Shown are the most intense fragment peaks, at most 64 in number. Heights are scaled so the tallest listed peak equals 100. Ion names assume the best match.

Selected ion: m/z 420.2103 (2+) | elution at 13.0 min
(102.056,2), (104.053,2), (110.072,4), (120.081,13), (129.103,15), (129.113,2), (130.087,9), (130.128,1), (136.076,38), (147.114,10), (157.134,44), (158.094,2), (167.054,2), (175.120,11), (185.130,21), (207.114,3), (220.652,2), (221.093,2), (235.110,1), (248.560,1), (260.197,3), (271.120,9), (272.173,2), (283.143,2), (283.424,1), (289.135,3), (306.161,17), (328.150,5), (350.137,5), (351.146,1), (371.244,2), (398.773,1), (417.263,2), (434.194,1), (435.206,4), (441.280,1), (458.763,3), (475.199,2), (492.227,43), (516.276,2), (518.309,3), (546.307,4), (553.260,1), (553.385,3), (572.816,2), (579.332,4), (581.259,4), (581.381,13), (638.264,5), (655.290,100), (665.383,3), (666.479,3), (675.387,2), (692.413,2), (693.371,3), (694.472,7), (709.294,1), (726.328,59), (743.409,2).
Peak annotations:
- y1+ +R, 175.120
- y2+ +M, 306.161
- y3+ +E, 435.206
- y4+ +G, 492.227
- y5+ +Y, 655.290
- y5++, 328.150
- y6+ +A, 726.328
- b2+ +LA, 185.130
- y1-NH3+, 158.094
- y2-NH3+, 289.135
- y4-NH3+, 475.199
- y5-NH3+, 638.264
- a2+, 157.134
- int AY-CO, 207.114
- int YG, 221.093
- int AY, 235.110
- int YGE, 350.137
- imm E, 102.056
- imm M, 104.053
- imm R, 129.113
- imm Y, 136.076
Possible identities: {"LAYGEMR": "99%"}
Explained intensity: 72%; Cleavages seen: 6 of 6; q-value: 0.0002; Source protein: Dimethyl sulfoxide reductase DmsA (DEACI_1820, A0A8S0XWP5); Protein positions: 148-154; Observed mass: 838.406 Da; Stretches of unproven order: none

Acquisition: The biological source of the sample is Acididesulfobacillus acetoxydans. The sample: strain: DSM 29876; material: cells; medium: anoxic basal medium with glycerol and yeast extract; time: mid-exponential phase; treatment: nitrate as electron acceptor (20 mM nitrate). The peptides come from proteins digested with trypsin. Peptides were fragmented with HCD and the spectra were recorded on Orbitrap Exploris 480.